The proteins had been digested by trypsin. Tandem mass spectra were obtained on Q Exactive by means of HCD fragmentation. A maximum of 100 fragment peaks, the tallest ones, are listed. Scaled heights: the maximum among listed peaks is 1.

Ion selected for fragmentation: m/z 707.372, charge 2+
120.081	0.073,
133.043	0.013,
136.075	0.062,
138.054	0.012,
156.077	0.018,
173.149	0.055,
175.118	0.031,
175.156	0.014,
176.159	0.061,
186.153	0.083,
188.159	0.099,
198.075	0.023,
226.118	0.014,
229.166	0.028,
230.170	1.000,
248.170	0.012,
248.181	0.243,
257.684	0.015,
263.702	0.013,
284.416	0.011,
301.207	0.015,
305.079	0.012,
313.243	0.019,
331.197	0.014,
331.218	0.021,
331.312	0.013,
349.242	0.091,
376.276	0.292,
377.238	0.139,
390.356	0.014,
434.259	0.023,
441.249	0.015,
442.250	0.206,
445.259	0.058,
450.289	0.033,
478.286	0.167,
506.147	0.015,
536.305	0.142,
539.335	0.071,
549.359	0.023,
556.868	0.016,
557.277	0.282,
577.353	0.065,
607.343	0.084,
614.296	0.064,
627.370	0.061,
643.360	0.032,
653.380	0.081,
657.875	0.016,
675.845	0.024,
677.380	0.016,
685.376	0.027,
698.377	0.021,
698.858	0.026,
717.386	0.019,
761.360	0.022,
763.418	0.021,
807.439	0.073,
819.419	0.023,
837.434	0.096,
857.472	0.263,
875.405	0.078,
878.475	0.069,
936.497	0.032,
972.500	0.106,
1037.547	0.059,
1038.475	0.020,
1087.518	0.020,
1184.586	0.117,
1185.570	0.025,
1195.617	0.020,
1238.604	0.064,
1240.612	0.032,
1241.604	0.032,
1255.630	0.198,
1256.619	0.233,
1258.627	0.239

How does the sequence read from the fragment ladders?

The precursor's neutral mass is 1412.729 Da, given m/z 707.372 and charge 2+.

From a start of water plus a proton (19.018), the y ions read from the C-terminal end:
y1 376.276: +357.258 = K(+229.16)
y2 539.335: +163.059 = Y
y3 653.380: +114.045 = N
y5 857.472: +204.092 = a gap that could be F + G
y6 972.500: +115.028 = D
y7 1087.518: +115.018 = D
Spacing between the final y ion and MH+: 326.22 = P with the terminal +229.16

b ions in order from the N-terminus, measured from a proton (1.007):
b2 442.250: +441.243 = a gap that could be D + P, after taking off the terminal +229.16
b3 557.277: +115.027 = D
b4 614.296: +57.019 = G
b5 761.360: +147.064 = F
b6 875.405: +114.045 = N
b7 1038.475: +163.070 = Y
Subtracting water and the last b ion from MH+: 357.25 = K(+229.16)

Sequence matched: (tmt)-PDDGFNYK(tmt) (theoretical mass 1412.734 Da).

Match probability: 0.99
Labelled peaks:
230.170,cleaved tag
376.276,y1
557.277,b3
857.472,y5
442.250,b2
972.500,y6
653.380,y3
875.405,b6
120.081,imm F
539.335,y2
614.296,b4
136.075,imm Y
698.858,parent-NH3^2+
761.360,b5
698.377,parent-H2O^2+
1038.475,b7
1087.518,y7